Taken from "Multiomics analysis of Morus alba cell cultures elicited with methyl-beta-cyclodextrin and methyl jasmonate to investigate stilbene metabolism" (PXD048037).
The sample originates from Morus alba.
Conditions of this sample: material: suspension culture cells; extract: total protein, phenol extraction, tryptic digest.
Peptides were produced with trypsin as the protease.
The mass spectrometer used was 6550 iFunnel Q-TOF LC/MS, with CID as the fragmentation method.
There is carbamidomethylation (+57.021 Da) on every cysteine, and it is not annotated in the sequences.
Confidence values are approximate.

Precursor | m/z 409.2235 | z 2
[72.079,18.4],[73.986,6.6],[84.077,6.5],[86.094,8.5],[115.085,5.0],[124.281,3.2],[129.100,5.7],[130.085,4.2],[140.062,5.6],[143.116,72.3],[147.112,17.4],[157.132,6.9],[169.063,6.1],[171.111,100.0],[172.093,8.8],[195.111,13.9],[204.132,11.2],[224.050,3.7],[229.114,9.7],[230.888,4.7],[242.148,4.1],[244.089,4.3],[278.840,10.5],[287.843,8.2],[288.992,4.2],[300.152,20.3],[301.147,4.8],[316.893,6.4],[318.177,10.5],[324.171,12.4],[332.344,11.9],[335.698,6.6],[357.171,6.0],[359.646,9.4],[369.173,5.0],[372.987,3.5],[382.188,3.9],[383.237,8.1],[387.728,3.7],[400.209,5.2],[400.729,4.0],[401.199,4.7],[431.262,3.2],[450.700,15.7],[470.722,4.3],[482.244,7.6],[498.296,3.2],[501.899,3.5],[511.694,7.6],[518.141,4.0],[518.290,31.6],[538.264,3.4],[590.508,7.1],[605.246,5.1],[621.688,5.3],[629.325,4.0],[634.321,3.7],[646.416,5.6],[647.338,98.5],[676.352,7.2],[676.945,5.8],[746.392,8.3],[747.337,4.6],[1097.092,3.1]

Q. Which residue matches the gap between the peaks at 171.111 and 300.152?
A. Measured gap 129.041 versus residue mass 129.043: a match to glutamate (E).

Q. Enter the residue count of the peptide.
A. 8 amino acid residues.

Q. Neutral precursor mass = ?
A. Take the m/z, subtract 1.00728, multiply what remains by 2, and you get 816.432 Da.

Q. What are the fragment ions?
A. 72.079 = immonium V | 86.094 = immonium L/I | 129.100 = y1-H2O | 130.085 = y1-NH3 | 143.116 = a2 | 147.112 = y1 | 171.111 = b2 | 204.132 = y2 | 300.152 = b3 | 301.147 = y3-NH3 | 318.177 = y3 | 324.171 = y6++ | 369.173 = b4-H2O | 400.209 = p-H2O++ | 431.262 = y4 | 518.290 = y5 | 629.325 = y6-H2O | 647.338 = y6 | 746.392 = y7

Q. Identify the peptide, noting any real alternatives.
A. AVESLNGK
Match confidence: confident

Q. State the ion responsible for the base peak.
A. Ion: b2. m/z: 171.111. Corresponds to the first 2 residues (AV), charge 1+.

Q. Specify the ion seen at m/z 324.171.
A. m/z 324.171, ion y6++, the last 6 residues (ESLNGK), charge 2+.

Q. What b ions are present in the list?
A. b2 and b3.

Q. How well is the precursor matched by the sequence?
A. Theory gives m/z 409.2243; the error is then -2.1 ppm.